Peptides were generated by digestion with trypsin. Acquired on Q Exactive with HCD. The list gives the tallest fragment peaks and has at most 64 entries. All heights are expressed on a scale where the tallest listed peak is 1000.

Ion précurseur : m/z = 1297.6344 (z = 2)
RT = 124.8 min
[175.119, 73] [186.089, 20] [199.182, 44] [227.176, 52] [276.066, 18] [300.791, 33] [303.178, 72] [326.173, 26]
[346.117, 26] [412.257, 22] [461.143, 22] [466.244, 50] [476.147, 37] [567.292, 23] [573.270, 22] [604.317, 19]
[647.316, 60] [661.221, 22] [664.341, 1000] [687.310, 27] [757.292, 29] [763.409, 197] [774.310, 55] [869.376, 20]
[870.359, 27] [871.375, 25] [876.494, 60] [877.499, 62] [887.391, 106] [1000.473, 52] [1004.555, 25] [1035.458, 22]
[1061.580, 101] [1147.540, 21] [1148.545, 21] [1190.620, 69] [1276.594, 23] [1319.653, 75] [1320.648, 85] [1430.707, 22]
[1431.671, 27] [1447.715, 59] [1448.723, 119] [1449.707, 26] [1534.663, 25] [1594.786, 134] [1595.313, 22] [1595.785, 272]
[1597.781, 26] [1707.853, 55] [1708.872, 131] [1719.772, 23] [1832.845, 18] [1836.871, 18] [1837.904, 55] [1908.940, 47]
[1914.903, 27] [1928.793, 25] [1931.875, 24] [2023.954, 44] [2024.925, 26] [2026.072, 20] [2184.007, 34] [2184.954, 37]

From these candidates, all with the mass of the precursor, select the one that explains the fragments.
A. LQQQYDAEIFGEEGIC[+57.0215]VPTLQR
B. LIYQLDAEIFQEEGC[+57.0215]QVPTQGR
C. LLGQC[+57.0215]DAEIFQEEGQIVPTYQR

Option C: LLGQC[+57.0215]DAEIFQEEGQIVPTYQR.

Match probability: 0.99
Interpreted peaks:
175.12  y1
303.18  y2
466.24  y3
567.29  y4
664.34  y5
763.41  y6
876.49  y7
1004.56  y8
1061.58  y9
1190.62  y10
1319.65  y11
1447.72  y12
1594.79  y13
1707.85  y14
227.18  b2
412.26  b4
687.31  b6
887.39  b8
1000.47  b9
1147.54  b10
647.32  y5-NH3
1430.71  y12-NH3
869.38  b8-H2O
870.36  b8-NH3
199.18  a2
186.09  int(GQ)
276.07  int(C[+57.0215]D)
346.12  int(GQC[+57.0215])
461.14  int(GQC[+57.0215]D)
476.15  int(C[+57.0215]DAE)
877.50  y7 M+1
1148.55  b10 M+1
1320.65  y11 M+1